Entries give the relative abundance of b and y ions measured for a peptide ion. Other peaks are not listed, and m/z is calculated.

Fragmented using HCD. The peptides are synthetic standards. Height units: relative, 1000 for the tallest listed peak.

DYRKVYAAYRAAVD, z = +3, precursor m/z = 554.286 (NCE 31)
134.045;419 = y1
233.113;116 = y2
279.098;47 = b2
331.685;209 = b5^2+
413.216;209 = b6^2+
448.735;140 = b7^2+
484.253;47 = b8^2+
531.289;116 = y5
563.294;233 = b4
643.836;93 = b10^2+
662.362;209 = b5
679.354;140 = b11^2+
694.352;419 = y6
714.873;1000 = b12^2+
764.407;674 = b13^2+
765.389;744 = y7
773.412;70 = y13^2+
825.425;70 = b6
836.426;512 = y8
896.462;70 = b7
999.489;163 = y9

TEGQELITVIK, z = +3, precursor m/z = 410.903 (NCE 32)
147.113;854 = y1
231.098;1000 = b2
260.197;963 = y2
288.119;256 = b3
359.265;183 = y3
416.178;402 = b4
460.313;476 = y4
545.220;512 = b5
573.397;232 = y5
686.481;110 = y6
815.524;73 = y7

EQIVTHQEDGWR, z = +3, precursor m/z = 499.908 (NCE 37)
175.119;230 = y1
258.108;100 = b2
361.198;30 = y2
371.193;10 = b3
418.220;810 = y3
464.207;690 = y7^2+
514.731;310 = y8^2+
533.247;230 = y4
564.265;120 = y9^2+
620.807;40 = y10^2+
662.289;460 = y5
790.348;1000 = y6
927.407;230 = y7
1028.454;220 = y8
1127.523;20 = y9

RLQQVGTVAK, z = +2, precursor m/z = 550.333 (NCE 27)
147.113;710 = y1
218.150;1000 = y2
270.192;20 = b2
313.193;50 = b5^2+
317.218;170 = y3
341.703;60 = b6^2+
392.227;240 = b7^2+
398.251;50 = b3
418.266;40 = y4
441.761;90 = b8^2+
475.287;160 = y5
477.280;90 = b9^2+
526.310;110 = b4
574.356;50 = y6
625.378;190 = b5
682.399;100 = b6
702.414;20 = y7
783.447;370 = b7
830.473;10 = y8
882.516;630 = b8
943.557;40 = y9
953.553;650 = b9

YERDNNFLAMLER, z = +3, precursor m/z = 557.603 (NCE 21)
175.119;20 = y1
274.647;30 = y4^2+
304.162;40 = y2
310.165;40 = y5^2+
366.707;60 = y6^2+
396.667;80 = b6^2+
417.246;140 = y3
440.241;30 = y7^2+
470.201;300 = b7^2+
526.743;150 = b8^2+
548.286;340 = y4
562.262;90 = b9^2+
619.323;1000 = y5
627.782;10 = b10^2+
678.284;20 = b5
689.848;20 = y11^2+
732.407;410 = y6
792.327;160 = b6
879.476;30 = y7
939.396;250 = b7
1052.480;40 = b8
1123.517;30 = b9

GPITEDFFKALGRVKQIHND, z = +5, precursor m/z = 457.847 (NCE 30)
134.045;143 = y1
155.081;883 = b2
248.088;273 = y2
268.166;78 = b3
369.213;39 = b4
385.147;221 = y3
417.570;26 = y11^3+
460.269;130 = y12^3+
478.258;26 = b13^3+
498.231;52 = y4
509.291;208 = y13^3+
533.791;221 = y9^2+
558.314;338 = y14^3+
590.333;247 = y10^2+
596.665;649 = b16^3+
625.852;624 = y11^2+
639.671;727 = y16^3+
673.353;1000 = y17^3+
689.899;299 = y12^2+
763.434;273 = y13^2+
836.968;78 = y14^2+
853.453;26 = y7
894.481;169 = y15^2+

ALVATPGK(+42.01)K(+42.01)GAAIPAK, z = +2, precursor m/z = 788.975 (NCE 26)
147.113;30 = y1
185.128;120 = b2
218.150;10 = y2
284.197;190 = b3
315.203;530 = y3
355.234;120 = b4
428.287;130 = y4
456.282;180 = b5
499.324;20 = y5
561.338;630 = y11^2+
611.861;200 = y12^2+
627.382;70 = y7
647.380;20 = y13^2+
696.914;30 = y14^2+
780.461;100 = b8
797.488;60 = y8
950.567;30 = b9
967.594;10 = y9
1024.615;60 = y10
1078.625;30 = b11
1121.668;1000 = y11
1149.663;40 = b12
1222.715;190 = y12
1262.747;90 = b13
1293.753;110 = y13
1392.821;20 = y14

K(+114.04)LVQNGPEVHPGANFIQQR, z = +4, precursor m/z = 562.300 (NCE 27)
175.119;50 = y1
216.122;20 = y3^2+
272.664;50 = y4^2+
292.182;20 = b4^2+
303.178;90 = y2
349.203;50 = b5^2+
356.229;140 = b2
377.714;70 = b6^2+
431.236;1000 = y3
455.298;200 = b3
481.256;20 = b13^3+
515.775;170 = y9^2+
517.267;40 = y14^3+
540.296;30 = b9^2+
544.320;260 = y4
583.356;180 = b4
608.825;50 = b10^2+
633.839;70 = y11^2+
691.389;80 = y5
697.399;40 = b5
698.360;90 = y12^2+
746.886;650 = y13^2+
754.421;80 = b6
775.397;160 = y14^2+
778.402;260 = b14^2+
832.419;210 = y15^2+
851.937;180 = b15^2+
1030.543;190 = y9

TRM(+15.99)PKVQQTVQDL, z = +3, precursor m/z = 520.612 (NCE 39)
132.102;1000 = y1
203.099;20 = b3^2+
247.129;740 = y2
258.156;200 = b2
315.673;50 = b5^2+
365.207;110 = b6^2+
375.187;30 = y3
405.191;320 = b3
429.237;210 = b7^2+
493.266;130 = b8^2+
502.244;30 = b4
529.796;110 = y9^2+
543.790;150 = b9^2+
575.304;30 = y5
593.324;60 = b10^2+
630.339;140 = b5
657.353;30 = b11^2+
714.867;20 = b12^2+
729.408;150 = b6
857.466;120 = b7
985.525;40 = b8